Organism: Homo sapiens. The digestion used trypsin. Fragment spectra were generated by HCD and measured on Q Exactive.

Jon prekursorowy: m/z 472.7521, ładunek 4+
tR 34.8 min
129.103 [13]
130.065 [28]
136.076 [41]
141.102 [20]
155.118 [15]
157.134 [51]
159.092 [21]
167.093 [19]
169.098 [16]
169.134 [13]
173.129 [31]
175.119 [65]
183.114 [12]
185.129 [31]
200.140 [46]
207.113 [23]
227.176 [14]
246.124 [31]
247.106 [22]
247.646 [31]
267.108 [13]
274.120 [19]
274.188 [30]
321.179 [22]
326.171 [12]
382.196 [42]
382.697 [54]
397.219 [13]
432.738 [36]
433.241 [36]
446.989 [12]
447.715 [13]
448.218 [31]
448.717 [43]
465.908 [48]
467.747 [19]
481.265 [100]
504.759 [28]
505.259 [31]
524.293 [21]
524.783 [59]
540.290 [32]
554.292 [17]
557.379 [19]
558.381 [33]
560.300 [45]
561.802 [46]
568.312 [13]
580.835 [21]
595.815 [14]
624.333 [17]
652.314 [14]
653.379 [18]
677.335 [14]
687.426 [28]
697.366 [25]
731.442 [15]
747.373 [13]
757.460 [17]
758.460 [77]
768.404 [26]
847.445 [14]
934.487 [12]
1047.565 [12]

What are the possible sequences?
NIAYEHILSH(cam)LHEVR
How sure: 90%

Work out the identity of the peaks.
175.119: y1
274.188: y2
540.290: y4
653.379: y5
847.445: y6
934.487: y7
467.747: y7^2
1047.565: y8
524.293: y8^2
580.835: y9^2
433.241: y10^3
554.292: y13^3
200.140: a2
136.076: Imm-Y

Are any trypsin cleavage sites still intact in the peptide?
Missed cleavages: none.